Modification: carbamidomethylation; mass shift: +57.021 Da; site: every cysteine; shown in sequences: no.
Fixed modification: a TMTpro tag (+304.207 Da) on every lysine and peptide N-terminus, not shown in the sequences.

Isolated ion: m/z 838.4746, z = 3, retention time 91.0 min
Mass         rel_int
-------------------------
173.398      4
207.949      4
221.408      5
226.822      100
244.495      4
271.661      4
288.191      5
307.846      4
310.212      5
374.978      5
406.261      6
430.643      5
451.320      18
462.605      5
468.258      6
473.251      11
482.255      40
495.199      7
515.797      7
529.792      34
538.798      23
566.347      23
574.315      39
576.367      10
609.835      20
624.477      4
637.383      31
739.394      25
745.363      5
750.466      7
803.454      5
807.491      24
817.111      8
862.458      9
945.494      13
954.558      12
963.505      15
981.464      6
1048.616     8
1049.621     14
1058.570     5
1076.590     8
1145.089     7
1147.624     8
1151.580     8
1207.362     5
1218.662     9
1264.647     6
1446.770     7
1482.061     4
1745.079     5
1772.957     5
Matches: {"SIAGGGDTLAAIDLFGIADK": 0.99}
Modifications: only the fixed ones; Molecular formula: C100[13C]14H187N23[15N]4O35; Theoretical neutral mass: 2512.4034 Da; Residues the ladder does not order: S1-A3, G4-D7, I12-D13
Peak annotations:
y1: 451.320
y2: 566.347
y3: 637.383
y4: 750.466
y5: 807.491
y6: 954.558
b3: 576.367
b7: 862.458
b8: 963.505
b9: 1076.590
b10: 1147.624
b11: 1218.662
b13: 1446.770
y7-H2O: 1049.621
b8-H2O: 945.494
b9-H2O: 1058.570

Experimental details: The proteins were cleaved with trypsin. Instrument used: Orbitrap Fusion Lumos.